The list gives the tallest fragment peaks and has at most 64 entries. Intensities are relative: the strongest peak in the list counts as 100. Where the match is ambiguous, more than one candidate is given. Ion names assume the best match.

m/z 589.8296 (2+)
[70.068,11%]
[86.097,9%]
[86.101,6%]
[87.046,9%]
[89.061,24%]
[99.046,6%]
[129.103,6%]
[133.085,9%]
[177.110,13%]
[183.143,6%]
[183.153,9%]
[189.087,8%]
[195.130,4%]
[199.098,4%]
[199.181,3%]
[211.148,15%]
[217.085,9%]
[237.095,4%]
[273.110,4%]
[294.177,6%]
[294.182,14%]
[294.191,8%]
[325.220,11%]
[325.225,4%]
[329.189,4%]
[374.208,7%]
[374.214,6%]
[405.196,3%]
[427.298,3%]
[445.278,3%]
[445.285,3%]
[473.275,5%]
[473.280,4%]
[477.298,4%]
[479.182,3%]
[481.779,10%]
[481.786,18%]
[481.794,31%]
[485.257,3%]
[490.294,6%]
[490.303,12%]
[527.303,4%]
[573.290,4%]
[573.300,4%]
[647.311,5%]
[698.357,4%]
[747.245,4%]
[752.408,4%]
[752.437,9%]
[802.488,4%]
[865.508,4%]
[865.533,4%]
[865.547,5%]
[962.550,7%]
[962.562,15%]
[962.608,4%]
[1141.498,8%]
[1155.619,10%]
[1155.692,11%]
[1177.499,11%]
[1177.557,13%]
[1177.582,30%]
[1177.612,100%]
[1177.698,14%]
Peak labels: 70.068 [Imm-P], 86.097 [Imm-L/I], 189.087 [a2], 217.085 [b2], 294.182 [y2], 473.275 [y4-NH3], 481.786 [y8(2+)], 490.303 [y4], 752.437 [y6], 865.508 [y7], 962.562 [y8]
Best match: SEPLYVPVKF (99%)
Monoisotopic mass: 1177.6383 Da | Precursor error: +5.4 ppm | Explained intensity: 19% | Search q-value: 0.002 | Protein match: Solute carrier family 35 member F5 (SLC35F5, Q8WV83) | Residues: 161-170 | Observed mass: 1177.645 Da | Order not fixed by the main ion series: S1-E2, Y5-V6, P7-V8, K9-F10

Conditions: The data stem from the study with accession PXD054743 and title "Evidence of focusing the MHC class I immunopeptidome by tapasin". Sample from Homo sapiens. Conditions of this sample: strain: LCL 721.220; material: B-lymphoblast cell line; genotype: HLA-B*44:05 with tapasin; extract: MHC class I immunoaffinity purified peptides, acid eluted; fraction: 6. The peptides were not produced by a protease digestion step. Instrument of acquisition: TripleTOF 5600.